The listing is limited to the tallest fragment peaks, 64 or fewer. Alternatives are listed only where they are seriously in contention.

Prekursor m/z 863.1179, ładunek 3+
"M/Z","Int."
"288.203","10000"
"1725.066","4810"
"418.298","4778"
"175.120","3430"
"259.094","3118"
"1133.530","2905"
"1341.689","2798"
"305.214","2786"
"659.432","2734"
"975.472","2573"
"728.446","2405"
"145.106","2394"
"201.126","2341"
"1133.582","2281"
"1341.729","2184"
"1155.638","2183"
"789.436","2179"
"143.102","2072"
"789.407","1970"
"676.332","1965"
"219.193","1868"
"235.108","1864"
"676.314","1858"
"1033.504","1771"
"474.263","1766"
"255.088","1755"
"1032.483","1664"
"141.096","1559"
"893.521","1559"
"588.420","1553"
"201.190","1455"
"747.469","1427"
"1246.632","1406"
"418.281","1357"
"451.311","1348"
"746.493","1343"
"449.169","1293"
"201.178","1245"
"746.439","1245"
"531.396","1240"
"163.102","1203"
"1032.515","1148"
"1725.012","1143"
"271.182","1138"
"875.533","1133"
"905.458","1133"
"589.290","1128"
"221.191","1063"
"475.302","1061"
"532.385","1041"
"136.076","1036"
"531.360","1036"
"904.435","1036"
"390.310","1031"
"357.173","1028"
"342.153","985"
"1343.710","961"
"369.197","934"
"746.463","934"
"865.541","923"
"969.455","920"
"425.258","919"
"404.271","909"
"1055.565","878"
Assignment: (itraq8)-LLGASFFDADLTGADLSDADLR (confidence 0.99)
Modified residues: an iTRAQ 8-plex tag on the N-terminus; Precursor mass error: +7.7 ppm; Share of listed intensity explained: 43%; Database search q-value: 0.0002; Observed mass: 2586.332 Da; Stretches of unproven order: L2-A4, F6-D8, A9-D10, A19-D20
Interpreted peaks:
m/z 175.120: y1
m/z 271.182: y2-NH3
m/z 288.203: y2
m/z 305.214: whole tag
m/z 357.173: int GADL
m/z 418.298: b1
m/z 449.169: int FDAD
m/z 474.263: y4
m/z 589.290: y5
m/z 659.432: b4
m/z 676.332: y6
m/z 746.463: b5
m/z 789.407: y7
m/z 875.533: b6-H2O
m/z 904.435: y8
m/z 975.472: y9
m/z 1032.483: y10
m/z 1133.530: y11
m/z 1155.638: b8
m/z 1246.632: y12
m/z 1341.689: b10

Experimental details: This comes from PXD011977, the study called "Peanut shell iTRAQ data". Taxonomy: Arachis hypogaea. Enzyme: trypsin. Note that the instrument was TripleTOF 5600.